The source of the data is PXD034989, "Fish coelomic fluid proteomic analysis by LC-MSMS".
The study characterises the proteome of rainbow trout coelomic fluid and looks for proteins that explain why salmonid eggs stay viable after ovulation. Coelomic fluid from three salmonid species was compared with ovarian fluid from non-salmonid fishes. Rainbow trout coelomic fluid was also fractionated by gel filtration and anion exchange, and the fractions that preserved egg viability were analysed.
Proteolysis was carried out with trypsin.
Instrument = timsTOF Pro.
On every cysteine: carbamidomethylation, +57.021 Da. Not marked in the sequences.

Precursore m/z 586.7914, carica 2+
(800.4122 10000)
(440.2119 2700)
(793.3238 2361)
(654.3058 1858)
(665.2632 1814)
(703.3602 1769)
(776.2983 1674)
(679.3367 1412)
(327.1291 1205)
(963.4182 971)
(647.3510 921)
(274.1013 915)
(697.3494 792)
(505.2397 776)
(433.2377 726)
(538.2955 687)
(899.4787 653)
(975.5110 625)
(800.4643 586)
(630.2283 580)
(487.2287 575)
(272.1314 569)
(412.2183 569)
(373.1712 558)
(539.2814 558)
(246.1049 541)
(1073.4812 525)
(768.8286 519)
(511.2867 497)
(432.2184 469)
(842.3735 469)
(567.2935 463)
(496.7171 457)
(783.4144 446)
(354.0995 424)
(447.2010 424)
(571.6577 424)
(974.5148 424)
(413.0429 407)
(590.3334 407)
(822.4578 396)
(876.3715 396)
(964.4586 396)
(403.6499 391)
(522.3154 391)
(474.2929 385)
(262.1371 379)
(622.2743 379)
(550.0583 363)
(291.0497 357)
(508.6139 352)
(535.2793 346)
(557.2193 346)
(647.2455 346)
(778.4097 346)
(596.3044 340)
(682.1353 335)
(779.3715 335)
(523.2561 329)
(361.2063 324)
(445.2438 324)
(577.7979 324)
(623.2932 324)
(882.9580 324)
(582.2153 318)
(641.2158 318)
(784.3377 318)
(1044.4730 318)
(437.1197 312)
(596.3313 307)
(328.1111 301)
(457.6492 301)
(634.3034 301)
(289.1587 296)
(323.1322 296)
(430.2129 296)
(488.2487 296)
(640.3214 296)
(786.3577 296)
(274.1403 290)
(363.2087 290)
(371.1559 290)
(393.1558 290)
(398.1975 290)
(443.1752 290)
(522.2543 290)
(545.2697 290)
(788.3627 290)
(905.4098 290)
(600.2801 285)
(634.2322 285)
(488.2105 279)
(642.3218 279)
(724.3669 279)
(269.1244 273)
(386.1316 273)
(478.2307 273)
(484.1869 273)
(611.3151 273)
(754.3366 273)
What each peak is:
262.1371 y2 +DK
361.2063 y3 +V
474.2929 y4 +I
703.3602 y6 +DN
800.4122 y7 +P
899.4787 y8 +V
274.1013 b3 +SGE
373.1712 b4 +V
246.1049 a3
327.1291 internal PDN
440.2119 internal PDNI
539.2814 internal PDNIV
654.3058 internal PDNIVD
Match: SGEVPDNIVDK (0.99)
Chemical formula: C49H81N13O20
Theoretical neutral mass: 1171.5721 Da
Bond coverage: 6 of 10
Precursor neutral mass: 1171.568 Da